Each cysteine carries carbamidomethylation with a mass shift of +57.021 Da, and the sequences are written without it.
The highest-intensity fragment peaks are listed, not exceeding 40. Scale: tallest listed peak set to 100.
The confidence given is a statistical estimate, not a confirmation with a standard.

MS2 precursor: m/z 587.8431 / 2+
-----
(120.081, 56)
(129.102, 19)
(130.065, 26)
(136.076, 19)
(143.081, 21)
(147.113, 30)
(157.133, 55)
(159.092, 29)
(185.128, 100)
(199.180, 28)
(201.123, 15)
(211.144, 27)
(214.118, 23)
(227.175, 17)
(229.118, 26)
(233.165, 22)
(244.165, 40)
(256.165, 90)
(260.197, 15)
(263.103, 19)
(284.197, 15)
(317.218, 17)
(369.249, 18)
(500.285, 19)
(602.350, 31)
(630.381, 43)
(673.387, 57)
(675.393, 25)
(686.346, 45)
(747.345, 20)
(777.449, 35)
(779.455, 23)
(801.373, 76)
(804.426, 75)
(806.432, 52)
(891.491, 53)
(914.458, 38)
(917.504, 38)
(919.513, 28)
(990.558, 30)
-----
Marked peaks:
y1 +K	147.113
y2 +L	260.197
y6	630.381
y7 +F	777.449
y8 +N	891.491
y9 +V	990.558
b2 +LA	185.128
b3 +V	284.197
y1-H2O	129.102
a2	157.133
Imm-F	120.081
Proposed sequence: LAVNFGAEILK
Confidence: secure, 99%
PTMs: none
Elemental formula: C55H91N13O15
Mass error: -3.5 ppm
Matched intensity: 32%
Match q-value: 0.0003
Source protein: Transaldolase A (talA, P0A869)
Position in protein: 76-86
Neutral mass: 1173.672 Da
Order not fixed by the main ion series: L1-A2, G6-I9

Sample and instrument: The sample was prepared from Escherichia coli. Recorded for this sample: material: cells; medium: M9 minimal medium with glucose; extract: TCA-acetone protein extract, FASP tryptic digest; treatment: 13C-glucose labelling; dose: 5% 13C atom abundance. Protein digestion was performed with trypsin. Fragment spectra were generated by HCD and measured on Orbitrap Fusion.